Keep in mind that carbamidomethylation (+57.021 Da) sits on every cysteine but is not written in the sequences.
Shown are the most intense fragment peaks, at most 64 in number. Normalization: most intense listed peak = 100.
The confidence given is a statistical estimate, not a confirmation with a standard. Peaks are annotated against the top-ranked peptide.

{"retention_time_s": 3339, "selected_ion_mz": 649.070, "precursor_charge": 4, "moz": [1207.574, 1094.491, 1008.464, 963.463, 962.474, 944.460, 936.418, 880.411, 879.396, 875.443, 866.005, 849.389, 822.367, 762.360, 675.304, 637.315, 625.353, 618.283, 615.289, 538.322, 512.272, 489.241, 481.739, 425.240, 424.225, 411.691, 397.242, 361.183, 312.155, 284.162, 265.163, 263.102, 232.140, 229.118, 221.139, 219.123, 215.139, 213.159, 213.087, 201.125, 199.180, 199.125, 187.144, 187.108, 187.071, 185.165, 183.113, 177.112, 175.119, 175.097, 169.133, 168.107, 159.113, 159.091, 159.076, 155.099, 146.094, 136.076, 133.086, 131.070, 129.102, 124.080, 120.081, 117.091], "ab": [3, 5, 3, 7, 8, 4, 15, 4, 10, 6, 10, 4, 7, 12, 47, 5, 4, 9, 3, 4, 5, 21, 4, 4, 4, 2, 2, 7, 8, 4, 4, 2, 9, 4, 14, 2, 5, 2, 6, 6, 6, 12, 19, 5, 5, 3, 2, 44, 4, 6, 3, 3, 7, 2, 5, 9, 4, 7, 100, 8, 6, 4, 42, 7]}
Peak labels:
m/z 175.119: y1+
m/z 232.140: y2+
m/z 361.183: y3+
m/z 489.241: y4+
m/z 618.283: y5+
m/z 675.304: y6+
m/z 822.367: y7+
m/z 411.691: y7++
m/z 879.396: y8+
m/z 936.418: y9+
m/z 1094.491: y11+
m/z 1207.574: y12+
m/z 615.289: b6+
m/z 762.360: b7+
m/z 875.443: b8+
m/z 962.474: b9+
m/z 481.739: b9++
m/z 637.315: b12++
m/z 944.460: b9-H2O+
m/z 312.155: internal PDV
m/z 425.240: internal PDVI
m/z 538.322: internal PDVIL
m/z 625.353: internal PDVILS
m/z 120.081: imm F
m/z 136.076: imm Y
Hits: {"YGHASVFLSPDVILSAGGFGEQEGR": "confident, 99%"}
Share of listed intensity explained: 42%; Backbone bonds with an ion: 16 of 24; Protein: tRNA wybutosine-synthesizing protein 4 (LCMT2, O60294)

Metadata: This one is from Homo sapiens. The digest was prepared with trypsin. Method used for fragmentation: HCD.